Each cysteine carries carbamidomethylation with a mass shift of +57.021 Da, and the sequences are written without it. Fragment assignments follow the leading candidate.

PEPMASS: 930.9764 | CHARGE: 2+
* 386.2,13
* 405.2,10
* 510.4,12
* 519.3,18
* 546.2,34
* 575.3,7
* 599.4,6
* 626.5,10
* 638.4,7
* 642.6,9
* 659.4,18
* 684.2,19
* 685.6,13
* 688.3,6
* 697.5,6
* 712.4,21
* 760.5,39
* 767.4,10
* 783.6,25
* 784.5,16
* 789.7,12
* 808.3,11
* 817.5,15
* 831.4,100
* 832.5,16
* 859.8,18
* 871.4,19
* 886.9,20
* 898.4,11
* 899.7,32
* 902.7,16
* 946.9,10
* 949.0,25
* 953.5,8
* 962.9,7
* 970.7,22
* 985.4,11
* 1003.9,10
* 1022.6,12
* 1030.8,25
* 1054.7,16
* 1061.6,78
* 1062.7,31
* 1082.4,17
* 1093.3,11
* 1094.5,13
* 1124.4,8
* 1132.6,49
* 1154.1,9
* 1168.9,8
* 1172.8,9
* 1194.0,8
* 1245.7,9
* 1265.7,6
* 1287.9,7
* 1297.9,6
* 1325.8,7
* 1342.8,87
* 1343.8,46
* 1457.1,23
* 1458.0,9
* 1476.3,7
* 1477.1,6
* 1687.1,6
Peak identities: 386.2 is y4 | 546.2 is y5 +C | 659.4 is y6 +L | 760.5 is y7 +T | 831.4 is y8 +A | 1061.6 is y10 +MV | 1132.6 is y11 +A | 1245.7 is y12 +L | 1342.8 is y13 +P | 405.2 is b3 +YLQ | 519.3 is b4 +N | 1030.8 is b9 | 1687.1 is b16 | 1325.8 is y13-NH3 | 599.4 is b5-NH3 | 712.4 is b6-NH3 | 783.6 is b7-NH3 | 1297.9 is b12-H2O | 1287.9 is a12 | 784.5 is b7-NH3 iso1 | 832.5 is y8 iso1 | 1062.7 is y10 iso1 | 1343.8 is y13 iso1
Matches:
* YLQNPLAMVATLCGPGR, probability 99%
Modifications: only the fixed ones; Calculated mass: 1859.9386 Da; Share of listed intensity explained: 57%; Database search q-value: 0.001; Measured neutral mass: 1859.938 Da

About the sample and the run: The sample material stems from Arabidopsis thaliana. Digestion: trypsin. Measurements were performed with LTQ Orbitrap Velos as the instrument. Low-resolution MS/MS; allow 0.5 m/z on fragment masses.